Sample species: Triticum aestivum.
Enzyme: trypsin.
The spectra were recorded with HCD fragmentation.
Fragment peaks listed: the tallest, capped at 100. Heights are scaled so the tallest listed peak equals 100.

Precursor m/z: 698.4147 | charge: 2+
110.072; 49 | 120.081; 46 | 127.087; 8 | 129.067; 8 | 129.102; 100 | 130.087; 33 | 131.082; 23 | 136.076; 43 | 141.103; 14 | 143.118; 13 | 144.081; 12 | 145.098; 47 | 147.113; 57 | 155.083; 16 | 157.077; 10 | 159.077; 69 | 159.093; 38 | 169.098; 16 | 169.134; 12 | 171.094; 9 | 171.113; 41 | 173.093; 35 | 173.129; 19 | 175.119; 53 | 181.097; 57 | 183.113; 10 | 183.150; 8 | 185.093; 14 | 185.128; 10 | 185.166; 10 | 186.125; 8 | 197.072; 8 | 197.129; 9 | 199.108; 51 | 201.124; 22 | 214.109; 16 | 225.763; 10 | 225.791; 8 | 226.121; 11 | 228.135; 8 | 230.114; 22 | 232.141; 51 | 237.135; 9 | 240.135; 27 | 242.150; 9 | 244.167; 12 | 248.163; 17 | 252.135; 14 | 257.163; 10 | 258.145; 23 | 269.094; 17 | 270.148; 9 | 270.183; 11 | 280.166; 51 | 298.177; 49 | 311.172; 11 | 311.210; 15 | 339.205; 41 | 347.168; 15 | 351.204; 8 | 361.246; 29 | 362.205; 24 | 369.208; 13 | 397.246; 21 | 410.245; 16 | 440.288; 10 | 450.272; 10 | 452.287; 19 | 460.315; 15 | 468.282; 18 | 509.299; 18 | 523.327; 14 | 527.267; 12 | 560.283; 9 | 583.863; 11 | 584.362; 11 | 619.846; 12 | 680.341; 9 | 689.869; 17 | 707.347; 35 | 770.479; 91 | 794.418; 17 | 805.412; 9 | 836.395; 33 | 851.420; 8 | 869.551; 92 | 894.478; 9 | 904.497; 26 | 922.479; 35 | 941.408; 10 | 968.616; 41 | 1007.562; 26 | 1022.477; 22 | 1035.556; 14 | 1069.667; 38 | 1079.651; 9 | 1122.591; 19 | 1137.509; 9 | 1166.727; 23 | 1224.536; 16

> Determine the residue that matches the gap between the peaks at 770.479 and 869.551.
The match is valine (V): gap 99.072, residue mass 99.068.

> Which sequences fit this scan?
SAAPTVVAPAAVLTK - 0.99

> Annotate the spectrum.
y1-H2O (129.102), y9 (869.551), y8 (770.479), b2 (159.077), y1 (147.113), PTV-H2O internal (280.166), PTV internal (298.177), y10 (968.616), VAPA internal (339.205), y11 (1069.667), y1-NH3 (130.087), y3 (361.246), AAP internal (240.135), a2 (131.082), y12 (1166.727), b3 (230.114), PTVV internal (397.246), PAAVL internal (452.287), PTVVA internal (468.282), y2 (248.163), y4 (460.315), APT-H2O internal (252.135), y12²⁺+i (584.362), VVA internal (270.183), APAA internal (311.172), y12²⁺ (583.863), APT internal (270.148), AAV internal (242.150)

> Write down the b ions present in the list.
b2 and b3.

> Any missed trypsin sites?
No missed cleavages.

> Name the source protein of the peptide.
RRM domain-containing protein (A0A3B6RJ96), residues 8 to 22 (not unique: other genes encoding it, 3).